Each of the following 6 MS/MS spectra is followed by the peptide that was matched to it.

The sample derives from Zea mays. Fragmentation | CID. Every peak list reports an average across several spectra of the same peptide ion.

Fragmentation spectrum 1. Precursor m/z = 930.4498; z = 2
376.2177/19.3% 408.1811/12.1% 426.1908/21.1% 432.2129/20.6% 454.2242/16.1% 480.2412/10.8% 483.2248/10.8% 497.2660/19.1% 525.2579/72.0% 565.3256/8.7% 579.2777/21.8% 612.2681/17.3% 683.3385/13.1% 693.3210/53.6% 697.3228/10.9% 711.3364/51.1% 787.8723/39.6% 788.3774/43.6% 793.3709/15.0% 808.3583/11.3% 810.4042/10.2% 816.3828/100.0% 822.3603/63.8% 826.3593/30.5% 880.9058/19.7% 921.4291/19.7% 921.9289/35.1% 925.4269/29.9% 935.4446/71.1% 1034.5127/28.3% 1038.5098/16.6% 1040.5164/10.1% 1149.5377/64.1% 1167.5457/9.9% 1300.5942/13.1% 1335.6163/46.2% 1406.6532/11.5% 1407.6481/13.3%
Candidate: VEGPAAWDVLENFEQR (0.99)
Theoretical neutral mass: 1858.8850 Da
Bond coverage: 12 of 15
Peak assignments: 432.2129: y3, 454.2242: b5, 497.2660: a6, 525.2579: b6, 579.2777: y4, 683.3385: a7, 693.3210: y5, 711.3364: b7, 787.8723: y13^2, 788.3774: y13^2 isotope, 808.3583: b8-H2O, 816.3828: y14^2, 822.3603: y6, 826.3593: b8, 880.9058: y15^2, 921.4291: precursor-H2O^2, 921.9289: precursor-NH3^2, 925.4269: b9, 935.4446: y7, 1034.5127: y8, 1038.5098: b10, 1149.5377: y9, 1167.5457: b11, 1335.6163: y10, 1406.6532: y11, 1407.6481: y11 isotope

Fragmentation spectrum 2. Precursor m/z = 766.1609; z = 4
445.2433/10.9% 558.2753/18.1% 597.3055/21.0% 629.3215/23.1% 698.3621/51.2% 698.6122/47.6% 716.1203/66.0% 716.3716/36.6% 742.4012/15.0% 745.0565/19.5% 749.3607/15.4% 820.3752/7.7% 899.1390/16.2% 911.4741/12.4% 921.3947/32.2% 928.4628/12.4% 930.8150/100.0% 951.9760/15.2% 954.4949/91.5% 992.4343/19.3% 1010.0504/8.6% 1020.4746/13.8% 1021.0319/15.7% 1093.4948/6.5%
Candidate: TVAPNVNNLVALVHRPNESFFLAPQADK (0.90)
Theoretical neutral mass: 3060.6145 Da
Bond coverage: 7 of 27
Peak assignments: 445.2433: y8^2, 558.2753: y5, 629.3215: y6, 698.3621: y25^4, 698.6122: y25^4 isotope, 716.1203: y26^4, 716.3716: y26^4 isotope, 742.4012: y7, 928.4628: y16^2, 930.8150: y25^3, 954.4949: y26^3

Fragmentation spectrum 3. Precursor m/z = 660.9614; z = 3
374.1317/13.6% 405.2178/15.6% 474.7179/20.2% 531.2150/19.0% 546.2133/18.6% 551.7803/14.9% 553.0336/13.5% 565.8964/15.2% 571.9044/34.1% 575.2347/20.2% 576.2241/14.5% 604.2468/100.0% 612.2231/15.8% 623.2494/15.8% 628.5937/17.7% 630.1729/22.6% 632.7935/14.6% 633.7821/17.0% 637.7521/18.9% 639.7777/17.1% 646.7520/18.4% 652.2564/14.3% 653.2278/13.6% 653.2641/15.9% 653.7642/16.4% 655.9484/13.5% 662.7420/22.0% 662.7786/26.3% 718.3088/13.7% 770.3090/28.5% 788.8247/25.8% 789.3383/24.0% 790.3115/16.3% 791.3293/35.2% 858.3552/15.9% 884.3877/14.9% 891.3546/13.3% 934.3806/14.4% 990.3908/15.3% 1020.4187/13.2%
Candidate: VAPHHFGGSTGYGHDDGGGR (0.90)
Theoretical neutral mass: 1979.8623 Da
Bond coverage: 8 of 19
Peak assignments: 405.2178: b4, 546.2133: y11^2, 571.9044: y17^3, 576.2241: y6, 604.2468: y18^3, 637.7521: y14-H2O^2, 646.7520: y14^2, 770.3090: y8, 788.8247: y16^2, 789.3383: y16^2 isotope, 990.3908: y10

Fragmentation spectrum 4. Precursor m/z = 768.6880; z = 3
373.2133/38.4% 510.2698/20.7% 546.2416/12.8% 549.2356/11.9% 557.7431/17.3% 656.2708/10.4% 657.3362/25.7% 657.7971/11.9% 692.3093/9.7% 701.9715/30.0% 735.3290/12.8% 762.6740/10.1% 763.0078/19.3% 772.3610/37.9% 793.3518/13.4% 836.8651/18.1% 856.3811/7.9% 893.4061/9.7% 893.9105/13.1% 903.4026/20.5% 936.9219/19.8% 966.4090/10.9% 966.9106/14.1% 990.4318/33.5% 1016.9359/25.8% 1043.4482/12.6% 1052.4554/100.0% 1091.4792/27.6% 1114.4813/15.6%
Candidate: TVAC[+57.0215]SLSHGSNVTSMDFHPTR (0.99)
Theoretical neutral mass: 2303.0423 Da
Bond coverage: 15 of 20
Peak assignments: 373.2133: y3, 510.2698: y4, 546.2416: y9^2, 557.7431: b11^2, 657.3362: y5, 657.7971: b13^2, 692.3093: b14-H2O^2, 701.9715: y19^3, 762.6740: precursor-H2O^3, 763.0078: precursor-NH3^3, 772.3610: y6, 793.3518: y14^2, 836.8651: y15^2, 856.3811: b8, 893.4061: y16^2, 893.9105: y16^2 isotope, 903.4026: y7, 936.9219: y17^2, 966.4090: b18^2, 966.9106: b18^2 isotope, 990.4318: y8, 1016.9359: y18^2, 1043.4482: y19-H2O^2, 1052.4554: y19^2, 1091.4792: y9, 1114.4813: b11

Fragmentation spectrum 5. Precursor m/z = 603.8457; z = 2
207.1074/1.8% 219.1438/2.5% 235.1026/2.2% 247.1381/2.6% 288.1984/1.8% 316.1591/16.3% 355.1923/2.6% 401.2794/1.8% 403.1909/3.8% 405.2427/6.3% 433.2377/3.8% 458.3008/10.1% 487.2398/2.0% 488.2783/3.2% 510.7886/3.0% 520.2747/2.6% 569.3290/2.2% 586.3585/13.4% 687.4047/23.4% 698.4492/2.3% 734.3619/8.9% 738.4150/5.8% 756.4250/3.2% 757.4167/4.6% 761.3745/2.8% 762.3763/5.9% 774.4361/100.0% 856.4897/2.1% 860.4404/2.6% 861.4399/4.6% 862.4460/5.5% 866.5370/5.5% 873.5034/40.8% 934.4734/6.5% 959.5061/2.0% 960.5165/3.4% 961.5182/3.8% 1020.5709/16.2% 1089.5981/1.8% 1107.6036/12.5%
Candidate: VSFVSTQGILR (0.99)
Theoretical neutral mass: 1205.6768 Da
Bond coverage: 9 of 10
Peak assignments: 207.1074: internal-SF-CO, 219.1438: internal-FV-CO, 235.1026: internal-SF, 247.1381: internal-FV, 288.1984: y2, 316.1591: b3-H2O, 401.2794: y3, 405.2427: a4, 433.2377: b4, 458.3008: y4, 510.7886: y9^2, 520.2747: b5, 569.3290: y5-NH3, 586.3585: y5, 687.4047: y6, 756.4250: y7-H2O, 757.4167: y7-NH3, 774.4361: y7, 873.5034: y8, 1020.5709: y9, 1089.5981: y10-H2O, 1107.6036: y10

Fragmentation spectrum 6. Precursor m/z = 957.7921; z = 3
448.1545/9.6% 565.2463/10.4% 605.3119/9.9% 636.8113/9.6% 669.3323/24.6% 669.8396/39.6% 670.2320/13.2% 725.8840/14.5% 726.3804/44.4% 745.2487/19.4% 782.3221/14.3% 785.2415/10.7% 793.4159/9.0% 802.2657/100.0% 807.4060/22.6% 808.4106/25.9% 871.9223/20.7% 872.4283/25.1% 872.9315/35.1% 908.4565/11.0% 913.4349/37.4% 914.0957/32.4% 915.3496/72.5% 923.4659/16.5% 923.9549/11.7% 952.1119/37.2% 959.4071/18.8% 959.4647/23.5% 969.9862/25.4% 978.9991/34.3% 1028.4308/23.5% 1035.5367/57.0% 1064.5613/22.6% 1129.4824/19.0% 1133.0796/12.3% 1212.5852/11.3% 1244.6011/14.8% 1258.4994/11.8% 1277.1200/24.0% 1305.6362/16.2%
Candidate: VPYAHGVGIISDQLYETILGHC[+57.0215]QGED (0.90)
Theoretical neutral mass: 2870.3545 Da
Bond coverage: 10 of 25
Peak assignments: 448.1545: y4, 565.2463: y10^2, 605.3119: b12^2, 669.3323: b13^2, 669.8396: b13^2 isotope, 725.8840: b14^2, 745.2487: y6, 785.2415: y7-NH3, 802.2657: y7, 807.4060: b15^2, 871.9223: b16^2, 872.4283: b16^2 isotope, 872.9315: b16^2 2nd isotope, 913.4349: b17-H2O^2, 915.3496: y8, 952.1119: precursor-NH3^3, 969.9862: b18-H2O^2, 978.9991: b18^2, 1028.4308: y9, 1035.5367: b19^2, 1129.4824: y10, 1212.5852: b22^2, 1258.4994: y11